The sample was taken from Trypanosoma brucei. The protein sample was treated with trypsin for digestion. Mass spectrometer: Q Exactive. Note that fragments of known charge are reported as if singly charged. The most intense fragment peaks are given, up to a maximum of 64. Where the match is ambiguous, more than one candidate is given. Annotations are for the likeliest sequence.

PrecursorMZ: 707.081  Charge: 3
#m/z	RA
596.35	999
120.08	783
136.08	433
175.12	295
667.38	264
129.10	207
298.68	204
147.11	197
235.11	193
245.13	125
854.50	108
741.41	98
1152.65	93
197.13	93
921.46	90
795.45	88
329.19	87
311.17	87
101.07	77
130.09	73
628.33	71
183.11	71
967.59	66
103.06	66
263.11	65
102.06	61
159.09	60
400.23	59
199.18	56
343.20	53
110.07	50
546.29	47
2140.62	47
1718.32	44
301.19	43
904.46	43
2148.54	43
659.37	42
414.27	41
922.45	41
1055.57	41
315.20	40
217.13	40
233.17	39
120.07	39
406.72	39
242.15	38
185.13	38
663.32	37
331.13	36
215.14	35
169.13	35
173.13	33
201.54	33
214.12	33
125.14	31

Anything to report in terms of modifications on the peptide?
None to report.

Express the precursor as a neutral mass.
2118.221 Da, the result of (m/z minus 1.00728) times 3.

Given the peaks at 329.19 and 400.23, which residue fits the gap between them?
The step is 71.04; alanine (A) has residue mass 71.04 and matches it.

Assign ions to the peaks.
175.12 [y1+ +R], 329.19 [y3+ +PG], 400.23 [y4+ +A], 596.35 [y6+ +PV], 298.68 [y6++], 667.38 [y7+ +A], 795.45 [y8+ +Q], 1152.65 [y11+ +PFL], 215.14 [b2+ +LT], 343.20 [b4+ +GA], 741.41 [b8+], 854.50 [b9+ +I], 967.59 [b10+ +L], 197.13 [b2-H2O+], 315.20 [a4+], 185.13 [int(AI)], 217.13 [int(PF-CO)], 242.15 [int(LQ)], 245.13 [int(PF)], 101.07 [Q immonium], 102.06 [E immonium], 120.08 [F immonium]

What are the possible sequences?
LTGAVVEAILPFLQAPVAPGR [near certain, 99%]

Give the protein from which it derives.
Importin 1 (Tb09.211.4360, Q38D75), residues 190 to 210.

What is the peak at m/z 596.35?
m/z 596.35 = y6+; the last 6 residues (PVAPGR), charge 1+.

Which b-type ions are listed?
b2, b4, b8, b9 and b10.

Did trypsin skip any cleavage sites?
It has none.